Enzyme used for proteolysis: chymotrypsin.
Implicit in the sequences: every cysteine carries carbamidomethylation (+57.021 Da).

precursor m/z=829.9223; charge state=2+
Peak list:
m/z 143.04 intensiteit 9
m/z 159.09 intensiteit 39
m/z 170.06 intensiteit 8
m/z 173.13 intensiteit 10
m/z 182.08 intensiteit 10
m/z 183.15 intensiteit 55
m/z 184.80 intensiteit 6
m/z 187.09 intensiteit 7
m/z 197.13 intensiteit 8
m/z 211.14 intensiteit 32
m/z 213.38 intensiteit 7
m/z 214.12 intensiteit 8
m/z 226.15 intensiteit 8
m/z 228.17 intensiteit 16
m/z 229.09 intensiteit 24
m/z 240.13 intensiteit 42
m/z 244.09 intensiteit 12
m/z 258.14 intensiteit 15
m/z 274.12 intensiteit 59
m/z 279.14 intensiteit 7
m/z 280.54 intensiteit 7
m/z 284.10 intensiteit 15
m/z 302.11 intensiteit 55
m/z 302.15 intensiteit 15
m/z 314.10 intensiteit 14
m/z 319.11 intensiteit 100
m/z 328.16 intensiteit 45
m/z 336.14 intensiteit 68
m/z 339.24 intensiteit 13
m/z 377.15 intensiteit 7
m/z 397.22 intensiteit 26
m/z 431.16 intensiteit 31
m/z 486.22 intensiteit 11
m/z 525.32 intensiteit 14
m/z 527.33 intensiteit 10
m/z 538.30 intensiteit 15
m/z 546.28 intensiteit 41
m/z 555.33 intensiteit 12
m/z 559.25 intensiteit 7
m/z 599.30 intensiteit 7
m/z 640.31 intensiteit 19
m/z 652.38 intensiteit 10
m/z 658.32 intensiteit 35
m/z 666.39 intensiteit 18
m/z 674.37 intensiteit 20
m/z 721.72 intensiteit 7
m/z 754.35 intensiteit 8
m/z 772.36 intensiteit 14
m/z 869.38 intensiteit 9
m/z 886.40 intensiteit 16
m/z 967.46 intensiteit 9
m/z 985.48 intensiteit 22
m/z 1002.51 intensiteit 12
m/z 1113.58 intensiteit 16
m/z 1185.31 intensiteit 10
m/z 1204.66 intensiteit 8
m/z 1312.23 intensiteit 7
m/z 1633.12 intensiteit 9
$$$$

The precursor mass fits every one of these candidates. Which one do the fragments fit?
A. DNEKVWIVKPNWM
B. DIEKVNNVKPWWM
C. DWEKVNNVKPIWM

DWEKVNNVKPIWM, option C. Count of matched b and y ions: 2 for A, 1 for B and 11 for C.

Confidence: confident, 99%
Assignments:
W immonium: 159.09
internal PI-CO: 183.15
internal PI: 211.14
internal VN: 214.12
internal KP: 226.15
internal KV: 228.17
internal NN: 229.09
internal EK-H2O: 240.13
internal EK: 258.14
a2+: 274.12
b2-H2O+: 284.10
b2+: 302.11
internal VNN: 328.16
y2+: 336.14
internal KPI: 339.24
internal PIW: 397.22
b3+: 431.16
internal KPIW: 525.32
y4+: 546.28
b4+: 559.25
b5-H2O+: 640.31
b5+: 658.32
y5+: 674.37
b6-H2O+: 754.35
b6+: 772.36
b7-NH3+: 869.38
b7+: 886.40
b8-H2O+: 967.46
b8+: 985.48
b9+: 1113.58